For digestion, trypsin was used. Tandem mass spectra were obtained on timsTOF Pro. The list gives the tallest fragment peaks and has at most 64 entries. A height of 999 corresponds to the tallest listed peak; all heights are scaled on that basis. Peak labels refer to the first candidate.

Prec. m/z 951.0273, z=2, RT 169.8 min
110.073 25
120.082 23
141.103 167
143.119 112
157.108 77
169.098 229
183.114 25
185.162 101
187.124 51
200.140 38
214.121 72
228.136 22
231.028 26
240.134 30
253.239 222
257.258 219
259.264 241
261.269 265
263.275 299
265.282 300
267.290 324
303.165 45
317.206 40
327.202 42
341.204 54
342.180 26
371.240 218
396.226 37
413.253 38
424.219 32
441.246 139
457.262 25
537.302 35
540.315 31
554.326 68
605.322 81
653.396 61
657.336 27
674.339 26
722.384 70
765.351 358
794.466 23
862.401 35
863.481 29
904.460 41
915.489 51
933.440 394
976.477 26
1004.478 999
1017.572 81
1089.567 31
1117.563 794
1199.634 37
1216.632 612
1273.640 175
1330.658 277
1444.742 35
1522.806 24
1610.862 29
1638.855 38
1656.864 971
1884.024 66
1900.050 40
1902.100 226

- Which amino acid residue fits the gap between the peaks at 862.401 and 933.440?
  The gap amounts to 71.039; the matching residue is alanine (A) at residue mass 71.037.

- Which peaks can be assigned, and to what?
  605.322,b3
765.351,b4
862.401,b5
933.440,b6
1004.478,b7
1117.563,b8
1216.632,b9
1273.640,b10
1330.658,b11
1656.864,b14
1638.855,b14-18
976.477,a7
1089.567,a8
141.103,int. PA-28
169.098,int. PA
200.140,int. IN-28
228.136,int. IN
240.134,int. PAA
327.202,int. INV

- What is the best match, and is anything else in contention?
  1. [TMTpro]-NGEC[Carbamidomethyl]PAALVGGINVLL - 0.99

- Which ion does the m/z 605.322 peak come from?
  The m/z 605.322 peak is b3, meaning the first 3 residues (NGE), charge 1+.

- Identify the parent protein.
  Fatty acid synthase (Fasn, G3GXD7), residues 177 to 192 (other genes whose proteins hold it: 1).

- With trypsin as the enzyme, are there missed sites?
  Zero missed sites.